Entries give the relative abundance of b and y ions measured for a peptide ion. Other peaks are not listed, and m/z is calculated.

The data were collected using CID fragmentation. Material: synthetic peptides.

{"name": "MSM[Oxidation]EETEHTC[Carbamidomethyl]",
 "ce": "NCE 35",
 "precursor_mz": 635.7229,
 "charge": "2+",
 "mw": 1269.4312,
 "mz": [179.048, 219.080, 280.096, 366.115, 388.648, 417.155, 495.158, 496.178, 526.687, 546.198, 570.203, 624.200, 647.245, 725.248, 776.288, 854.291, 905.331, 991.350, 1052.366, 1092.397, 1139.398],
 "intensity": [1, 6, 17, 12, 1, 26, 33, 5, 100, 29, 74, 21, 57, 7, 44, 8, 61, 18, 25, 23, 18],
 "ann": ["y1", "b2", "y2", "b3", "y6++", "y3", "b4", "b8++", "y8++", "y4", "y9++", "b5", "y5", "b6", "y6", "b7", "y7", "b8", "y8", "b9", "y9"]}

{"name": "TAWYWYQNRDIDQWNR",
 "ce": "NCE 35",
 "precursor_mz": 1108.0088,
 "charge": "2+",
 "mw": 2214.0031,
 "mz": [475.241, 522.235, 551.773, 603.300, 635.294, 708.314, 718.327, 754.355, 831.411, 847.395, 870.892, 871.377, 928.927, 946.438, 963.932, 1020.953, 1021.966, 1057.485, 1269.580, 1384.607, 1497.691, 1612.718, 1740.776, 1926.856],
 "intensity": [2, 1, 2, 63, 2, 2, 5, 1, 24, 2, 1, 2, 7, 6, 1, 1, 3, 2, 4, 30, 4, 100, 3, 2],
 "ann": ["y3", "b4", "y8++", "y4", "b9++", "b5", "y5", "y11++", "y6", "y12++", "b13++", "b6", "y13++", "y7", "b14++", "b15++", "y14++", "y15++", "b9", "b10", "b11", "b12", "b13", "b14"]}

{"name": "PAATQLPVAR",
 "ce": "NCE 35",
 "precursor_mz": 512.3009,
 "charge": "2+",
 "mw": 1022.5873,
 "mz": [169.097, 175.119, 240.134, 246.156, 278.184, 341.182, 342.214, 345.224, 392.737, 428.256, 442.277, 463.775, 469.241, 555.361, 582.325, 679.377, 683.420, 778.446, 784.468, 849.483, 855.505, 926.542],
 "intensity": [21, 9, 23, 4, 2, 15, 4, 6, 6, 2, 100, 4, 30, 62, 43, 8, 45, 2, 43, 6, 68, 17],
 "ann": ["b2", "y1", "b3", "y2", "y5++", "b4", "y6++", "y3", "y7++", "y8++", "y4", "y9++", "b5", "y5", "b6", "b7", "y6", "b8", "y7", "b9", "y8", "y9"]}

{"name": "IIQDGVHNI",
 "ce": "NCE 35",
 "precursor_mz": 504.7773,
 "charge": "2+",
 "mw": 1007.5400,
 "mz": [227.175, 246.145, 270.150, 355.234, 383.204, 391.693, 439.230, 448.235, 470.261, 482.272, 527.282, 539.294, 626.351, 654.321, 763.410, 782.379, 877.453, 895.463],
 "intensity": [37, 3, 3, 21, 45, 43, 36, 37, 12, 42, 2, 15, 11, 38, 5, 100, 7, 6],
 "ann": ["b2", "y2", "y5++", "b3", "y3", "y7++", "b8++", "y8++", "b4", "y4", "b5", "y5", "b6", "y6", "b7", "y7", "b8", "y8"]}

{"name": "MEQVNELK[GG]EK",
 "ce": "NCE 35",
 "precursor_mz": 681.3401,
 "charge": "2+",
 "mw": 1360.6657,
 "mz": [261.090, 276.155, 389.149, 437.735, 487.269, 488.217, 518.293, 551.299, 602.260, 615.820, 631.377, 731.303, 760.420, 844.387, 874.463, 973.531, 1086.525, 1101.590, 1215.567, 1230.632],
 "intensity": [12, 11, 37, 2, 2, 18, 43, 27, 6, 18, 42, 11, 26, 11, 100, 42, 14, 22, 10, 3],
 "ann": ["b2", "y2", "b3", "y6++", "y7++", "b4", "y3", "y8++", "b5", "y9++", "y4", "b6", "y5", "b7", "y6", "y7", "b8", "y8", "b9", "y9"]}

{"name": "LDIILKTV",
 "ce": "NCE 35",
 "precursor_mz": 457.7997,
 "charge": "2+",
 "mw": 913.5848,
 "mz": [219.134, 229.118, 342.202, 343.744, 347.229, 399.260, 401.258, 568.370, 573.397, 686.481, 696.465, 797.513, 801.508],
 "intensity": [43, 52, 72, 30, 34, 16, 2, 42, 100, 98, 30, 32, 10],
 "ann": ["y2", "b2", "b3", "y6++", "y3", "b7++", "y7++", "b5", "y5", "y6", "b6", "b7", "y7"]}

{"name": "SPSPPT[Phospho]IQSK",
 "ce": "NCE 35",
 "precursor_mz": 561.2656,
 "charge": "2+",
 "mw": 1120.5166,
 "mz": [185.092, 234.145, 272.124, 328.654, 362.203, 369.177, 377.181, 425.707, 466.230, 469.223, 475.287, 517.750, 647.244, 656.302, 753.354, 760.328, 850.407, 888.386, 937.439, 975.418],
 "intensity": [19, 8, 20, 7, 15, 10, 19, 66, 1, 100, 23, 62, 5, 10, 33, 5, 66, 3, 19, 12],
 "ann": ["b2", "y2", "b3", "y5++", "y3", "b4", "y6++", "y7++", "b5", "y8++", "y4", "y9++", "b6", "y5", "y6", "b7", "y7", "b8", "y8", "b9"]}

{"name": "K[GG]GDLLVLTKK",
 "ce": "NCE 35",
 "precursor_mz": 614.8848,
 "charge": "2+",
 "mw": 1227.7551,
 "mz": [275.208, 300.167, 370.719, 376.255, 415.194, 427.261, 465.305, 477.785, 489.340, 493.816, 528.278, 541.832, 588.408, 641.362, 701.492, 740.430, 814.576, 853.514, 929.603, 954.562, 986.624, 1082.657],
 "intensity": [21, 16, 3, 48, 43, 3, 2, 2, 100, 8, 32, 7, 76, 51, 48, 90, 77, 71, 45, 51, 30, 24],
 "ann": ["y2", "b2", "b6++", "y3", "b3", "b7++", "y8++", "b8++", "y4", "y9++", "b4", "b9++", "y5", "b5", "y6", "b6", "y7", "b7", "y8", "b8", "y9", "b9"]}

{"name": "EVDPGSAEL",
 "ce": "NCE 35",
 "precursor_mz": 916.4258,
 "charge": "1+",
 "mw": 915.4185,
 "mz": [573.288, 585.251, 656.289, 688.315, 785.331],
 "intensity": [100, 5, 35, 31, 54],
 "ann": ["y6", "b6", "b7", "y7", "b8"]}

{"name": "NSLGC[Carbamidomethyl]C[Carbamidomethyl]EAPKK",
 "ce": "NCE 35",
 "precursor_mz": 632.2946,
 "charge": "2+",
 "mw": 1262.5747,
 "mz": [202.082, 275.208, 315.166, 372.261, 443.298, 475.215, 532.218, 572.340, 575.273, 692.249, 732.371, 821.292, 892.329, 949.423, 1062.507, 1117.476],
 "intensity": [4, 3, 15, 39, 24, 12, 76, 5, 38, 2, 17, 8, 31, 100, 21, 7],
 "ann": ["b2", "y2", "b3", "y3", "y4", "y8++", "b5", "y5", "y10++", "b6", "y6", "b7", "b8", "y8", "y9", "b10"]}

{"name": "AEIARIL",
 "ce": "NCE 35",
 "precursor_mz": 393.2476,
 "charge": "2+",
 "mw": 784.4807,
 "mz": [132.102, 201.087, 245.186, 271.158, 293.208, 314.171, 327.700, 357.729, 385.208, 401.287, 472.324, 541.309, 585.408, 654.393],
 "intensity": [3, 53, 2, 1, 13, 22, 7, 8, 27, 9, 45, 4, 100, 8],
 "ann": ["y1", "b2", "y2", "b5++", "y5++", "b3", "b6++", "y6++", "b4", "y3", "y4", "b5", "y5", "b6"]}

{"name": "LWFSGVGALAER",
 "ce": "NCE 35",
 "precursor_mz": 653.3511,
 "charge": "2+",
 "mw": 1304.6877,
 "mz": [300.171, 304.162, 375.199, 447.239, 488.283, 503.769, 534.271, 559.320, 591.293, 596.809, 616.341, 690.361, 715.410, 747.382, 772.431, 818.420, 859.463, 931.504, 1002.541, 1006.532, 1131.583],
 "intensity": [41, 7, 16, 12, 17, 6, 10, 16, 8, 4, 74, 40, 17, 8, 27, 12, 45, 11, 6, 100, 3],
 "ann": ["b2", "y2", "y3", "b3", "y4", "y10++", "b4", "y5", "b5", "y11++", "y6", "b6", "y7", "b7", "y8", "b8", "y9", "b9", "b10", "y10", "b11"]}

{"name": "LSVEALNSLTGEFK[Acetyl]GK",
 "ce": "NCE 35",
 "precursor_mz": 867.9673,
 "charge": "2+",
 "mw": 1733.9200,
 "mz": [300.192, 374.240, 429.234, 461.256, 500.271, 504.772, 521.308, 561.793, 613.356, 618.335, 650.351, 653.854, 707.372, 718.375, 727.398, 766.404, 767.909, 794.914, 808.420, 811.425, 814.430, 921.504, 927.515, 1008.536, 1028.562, 1085.584, 1122.579, 1214.626, 1235.663, 1306.700, 1361.695, 1435.743, 1531.800, 1534.811, 1588.822],
 "intensity": [3, 20, 8, 1, 10, 2, 49, 3, 16, 2, 23, 4, 95, 16, 20, 2, 10, 5, 100, 6, 20, 38, 14, 50, 16, 6, 71, 20, 27, 17, 10, 5, 28, 1, 5],
 "ann": ["b3", "y3", "b4", "y8++", "b5", "y9++", "y4", "y10++", "b6", "y11++", "y5", "y12++", "y6", "y13++", "b7", "b14++", "y14++", "b15++", "y7", "y15++", "b8", "y8", "b9", "y9", "b10", "b11", "y10", "b12", "y11", "y12", "b13", "y13", "b14", "y14", "b15"]}

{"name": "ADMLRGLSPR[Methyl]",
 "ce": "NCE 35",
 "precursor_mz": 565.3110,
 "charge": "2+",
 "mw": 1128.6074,
 "mz": [189.135, 286.187, 318.112, 373.219, 472.279, 486.303, 529.792, 543.325, 587.297, 757.403, 844.435],
 "intensity": [1, 1, 1, 2, 100, 1, 1, 10, 2, 2, 4],
 "ann": ["y1", "y2", "b3", "y3", "y8++", "y4", "y9++", "y5", "b5", "b7", "b8"]}